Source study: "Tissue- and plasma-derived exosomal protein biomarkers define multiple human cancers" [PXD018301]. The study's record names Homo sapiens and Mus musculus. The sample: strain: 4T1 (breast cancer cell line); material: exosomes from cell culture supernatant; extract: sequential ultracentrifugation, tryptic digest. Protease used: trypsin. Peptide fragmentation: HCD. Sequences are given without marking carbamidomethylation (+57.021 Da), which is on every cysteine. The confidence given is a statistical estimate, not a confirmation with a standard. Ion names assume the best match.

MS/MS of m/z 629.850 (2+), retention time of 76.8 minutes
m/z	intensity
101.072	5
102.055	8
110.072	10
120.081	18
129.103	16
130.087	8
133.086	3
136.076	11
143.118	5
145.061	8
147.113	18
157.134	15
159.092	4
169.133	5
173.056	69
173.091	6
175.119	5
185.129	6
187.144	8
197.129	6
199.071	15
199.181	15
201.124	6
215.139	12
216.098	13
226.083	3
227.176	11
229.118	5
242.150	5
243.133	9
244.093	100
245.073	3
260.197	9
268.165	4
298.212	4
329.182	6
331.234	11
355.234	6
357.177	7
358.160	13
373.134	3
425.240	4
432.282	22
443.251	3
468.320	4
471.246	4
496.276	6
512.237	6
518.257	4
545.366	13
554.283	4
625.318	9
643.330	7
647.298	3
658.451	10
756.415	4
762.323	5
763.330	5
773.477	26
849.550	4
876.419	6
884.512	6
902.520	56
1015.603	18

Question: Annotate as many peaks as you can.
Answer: 147.11 y1 +K, 260.20 y2 +L, 331.23 y3 +A, 432.28 y4 +T, 545.37 y5 +I, 658.45 y6 +I, 773.48 y7 +D, 902.52 y8 +E, 1015.60 y9 +I, 173.06 b2 +DG, 244.09 b3 +A, 357.18 b4 +I, 129.10 y1-H2O, 130.09 y1-NH3, 884.51 y8-H2O, 443.25 y8-NH3²⁺, 226.08 b3-H2O, 145.06 a2, 216.10 a3, 329.18 a4, 157.13 int AI-CO, 173.09 int TA, 185.13 int AI, 187.14 int IT-CO, 197.13 int IT-H2O, 201.12 int DI-CO, 215.14 int IT, 229.12 int DI, 242.15 int GAI, 243.13 int IE, 358.16 int IED, 471.25 int IEDI, 102.06 Imm-E

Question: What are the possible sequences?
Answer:
1) DGAIEDIITALK 0.99
Probable second peptide in the scan: ILAIGLINEALDEGDAQK, 3+, precursor 628.34. Ions: 227.18 b2, 298.21 b3, 468.32 b5, 518.26 y5, 647.30 y6, 762.32 y7